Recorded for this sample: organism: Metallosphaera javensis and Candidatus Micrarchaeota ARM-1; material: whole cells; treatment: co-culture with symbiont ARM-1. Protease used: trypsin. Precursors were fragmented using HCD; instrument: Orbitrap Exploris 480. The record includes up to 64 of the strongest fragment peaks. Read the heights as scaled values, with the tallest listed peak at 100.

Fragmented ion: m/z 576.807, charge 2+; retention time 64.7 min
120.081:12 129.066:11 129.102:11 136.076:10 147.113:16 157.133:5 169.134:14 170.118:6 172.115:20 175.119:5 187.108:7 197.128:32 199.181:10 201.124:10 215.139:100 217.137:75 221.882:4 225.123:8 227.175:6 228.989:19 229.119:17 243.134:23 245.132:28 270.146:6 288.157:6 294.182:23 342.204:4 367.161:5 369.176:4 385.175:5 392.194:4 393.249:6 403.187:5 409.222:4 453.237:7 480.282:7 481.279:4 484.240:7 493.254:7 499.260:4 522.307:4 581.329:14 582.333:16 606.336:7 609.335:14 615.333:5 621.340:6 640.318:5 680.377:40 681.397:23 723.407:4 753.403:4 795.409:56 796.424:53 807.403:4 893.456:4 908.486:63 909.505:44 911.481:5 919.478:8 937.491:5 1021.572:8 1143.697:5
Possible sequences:
  MILDASIFSR (99%)
Modified residues: none; Formula: C51H85N13O15S; Calculated mass: 1151.6009 Da; Share of listed intensity explained: 33%; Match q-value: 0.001; Precursor neutral mass: 1151.599 Da; Order not shown by the fragments: F8-S9
Interpreted peaks:
m/z 120.081: immonium F
m/z 175.119: y1
m/z 217.137: a2
m/z 245.132: b2
m/z 342.204: ILD internal
m/z 392.194: y3-17
m/z 409.222: y3
m/z 522.307: y4
m/z 609.335: y5
m/z 680.377: y6
m/z 795.409: y7
m/z 908.486: y8
m/z 1021.572: y9